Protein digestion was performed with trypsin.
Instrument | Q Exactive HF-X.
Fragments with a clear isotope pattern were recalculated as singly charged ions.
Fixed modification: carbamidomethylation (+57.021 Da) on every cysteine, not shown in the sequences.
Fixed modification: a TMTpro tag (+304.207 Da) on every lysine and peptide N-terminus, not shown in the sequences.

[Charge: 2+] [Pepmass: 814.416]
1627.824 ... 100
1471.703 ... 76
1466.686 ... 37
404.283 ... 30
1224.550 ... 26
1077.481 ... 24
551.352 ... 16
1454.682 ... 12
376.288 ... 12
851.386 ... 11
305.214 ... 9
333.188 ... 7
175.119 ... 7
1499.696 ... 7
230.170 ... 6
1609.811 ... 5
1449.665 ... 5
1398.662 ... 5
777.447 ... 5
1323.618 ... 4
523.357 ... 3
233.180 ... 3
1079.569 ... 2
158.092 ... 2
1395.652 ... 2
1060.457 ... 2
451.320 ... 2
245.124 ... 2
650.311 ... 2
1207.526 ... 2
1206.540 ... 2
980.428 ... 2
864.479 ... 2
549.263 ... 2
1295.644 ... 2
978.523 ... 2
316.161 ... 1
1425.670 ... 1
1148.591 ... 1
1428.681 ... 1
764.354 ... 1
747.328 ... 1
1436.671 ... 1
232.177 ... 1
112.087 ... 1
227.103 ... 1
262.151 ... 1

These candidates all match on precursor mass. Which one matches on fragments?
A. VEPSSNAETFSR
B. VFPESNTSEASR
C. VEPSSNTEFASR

(B)
Matched ions (b and y): 4 for A, 17 for B and 7 for C.

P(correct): 99%
Assigned peaks:
1627.824 → parent
404.283 → b1
1224.550 → y11
1077.481 → y10
551.352 → b2
376.288 → a1
851.386 → y8
305.214 → cleaved tag
333.188 → y3
175.119 → y1
777.447 → b4
523.357 → a2
1079.569 → b7
158.092 → y1-NH3
1060.457 → y10-NH3
245.124 → y2-NH3
650.311 → y6
1207.526 → y11-NH3
1206.540 → y11-H2O
980.428 → y9
864.479 → b5
549.263 → y5
1295.644 → b9
978.523 → b6
316.161 → y3-NH3
1148.591 → b8-H2O
764.354 → y7
747.328 → y7-NH3
112.087 → imm R-NH3
262.151 → y2